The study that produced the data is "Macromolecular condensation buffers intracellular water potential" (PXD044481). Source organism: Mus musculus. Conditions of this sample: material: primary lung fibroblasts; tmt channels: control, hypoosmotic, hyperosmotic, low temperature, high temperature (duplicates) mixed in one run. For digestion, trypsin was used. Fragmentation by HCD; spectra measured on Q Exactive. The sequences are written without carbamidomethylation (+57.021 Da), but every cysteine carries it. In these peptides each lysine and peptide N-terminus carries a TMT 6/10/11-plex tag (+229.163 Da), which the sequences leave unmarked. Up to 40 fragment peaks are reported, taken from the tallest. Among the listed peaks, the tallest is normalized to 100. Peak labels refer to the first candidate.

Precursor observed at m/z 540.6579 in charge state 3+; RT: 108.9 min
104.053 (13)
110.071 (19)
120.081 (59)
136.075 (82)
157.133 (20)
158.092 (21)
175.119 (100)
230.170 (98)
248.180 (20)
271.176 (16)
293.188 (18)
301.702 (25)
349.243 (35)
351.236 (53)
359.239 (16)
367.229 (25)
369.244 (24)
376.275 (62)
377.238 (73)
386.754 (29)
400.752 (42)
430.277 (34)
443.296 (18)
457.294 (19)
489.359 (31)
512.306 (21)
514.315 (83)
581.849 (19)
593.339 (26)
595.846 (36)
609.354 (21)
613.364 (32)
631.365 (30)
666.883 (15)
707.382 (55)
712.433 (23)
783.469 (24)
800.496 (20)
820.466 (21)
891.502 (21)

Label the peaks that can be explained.
y_1 +R 175.12; y_3 +AI 359.24; y_4 +A 430.28; y_5 +Y 593.34; y_6 +N 707.38; y_7 +I 820.47; y_8 +A 891.50; b_5 800.50; b_5++ 400.75; b_6++ +I 457.29; b_7++ +N 514.32; b_8++ +Y 595.85; b_9++ +A 631.37; b_10++ +A 666.88; y_1-NH3 158.09; y_2-NH3 271.18; b_3-NH3 613.36; b_4-NH3 712.43; b_5-NH3 783.47; immonium F 120.08; immonium Y 136.08; cleaved tag 230.17

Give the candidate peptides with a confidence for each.
RPFVAINYAAIR - 0.99

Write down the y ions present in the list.
y1, y3, y4, y5, y6, y7 and y8.

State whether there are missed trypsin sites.
No, none.